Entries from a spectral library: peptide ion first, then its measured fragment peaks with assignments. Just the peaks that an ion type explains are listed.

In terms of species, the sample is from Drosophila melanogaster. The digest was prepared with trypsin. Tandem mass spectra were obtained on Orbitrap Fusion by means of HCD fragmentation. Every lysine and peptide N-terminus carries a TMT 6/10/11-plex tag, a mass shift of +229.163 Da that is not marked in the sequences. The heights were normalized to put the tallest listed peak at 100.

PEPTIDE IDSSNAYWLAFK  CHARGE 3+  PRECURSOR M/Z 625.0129
120.081 3 F immonium
136.076 47 Y immonium
159.092 100 W immonium
230.170 26 cleaved tag
272.176 9 internal WL-CO
300.171 4 internal WL
315.259 4 a1
322.155 3 internal YW-CO
343.254 7 b1
350.150 4 internal YW
376.276 48 y1
458.281 17 b2
523.344 75 y2
545.313 9 b3
594.381 90 y3
604.350 3 a4
614.335 8 b4-H2O
632.345 13 b4
707.466 35 y4
718.394 9 a5
728.378 4 b5-H2O
746.389 60 b5
789.431 21 a6
817.426 93 b6
893.545 9 y5
952.495 18 a7
980.489 62 b7
1166.568 4 b8
1167.571 4 b8 13C
Conf.: 99%

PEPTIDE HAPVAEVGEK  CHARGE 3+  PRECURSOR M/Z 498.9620
201.087 8 internal AE
219.637 7 b2++
230.170 41 cleaved tag
268.163 31 b3++
317.697 28 b4++
339.234 6 a1
353.215 13 b5++
367.229 33 b1
376.275 69 y1
410.271 7 a2
417.736 5 b6++
438.266 100 b2
505.318 17 y2
544.329 6 y3-H2O
562.339 96 y3
606.392 7 a4
634.387 17 b4
661.408 20 y4
705.424 17 b5
790.450 6 y5
834.467 15 b6
861.487 5 y6
Conf.: 99%

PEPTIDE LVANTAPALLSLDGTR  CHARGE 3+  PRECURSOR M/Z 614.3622
141.102 25 internal AP-CO
169.097 59 internal AP
175.119 40 y1
230.170 41 cleaved tag
282.181 31 internal PAL
333.188 99 y3
343.254 43 b1
442.322 69 b2
513.359 85 b3
561.299 17 y5
627.402 100 b4
648.330 67 y6
700.455 17 a5
710.439 52 b5-H2O
728.450 66 b5
761.414 50 y7
799.487 54 b6
874.499 29 y8
945.536 22 y9
1042.587 92 y10
1043.591 95 y10 13C
Conf.: 99%

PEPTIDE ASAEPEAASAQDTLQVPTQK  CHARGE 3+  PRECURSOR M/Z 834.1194
217.082 5 internal DT
227.102 8 internal EP
230.170 40 cleaved tag
242.150 5 internal LQ
244.092 7 internal QD
298.139 6 internal AEP
351.721 5 y4++
376.275 32 y1
388.239 6 b2
459.276 10 b3
487.307 6 y2-NH3
504.333 13 y2
560.323 7 a4
588.318 77 b4
605.381 13 y3
702.434 100 y4
801.502 15 y5
814.413 29 b6
885.451 25 b7
929.560 5 y6
956.488 29 b8
1025.509 6 b9-H2O
1043.519 16 b9
1096.546 7 b10-H2O
1114.556 12 b10
1242.616 5 b11
Conf.: 90%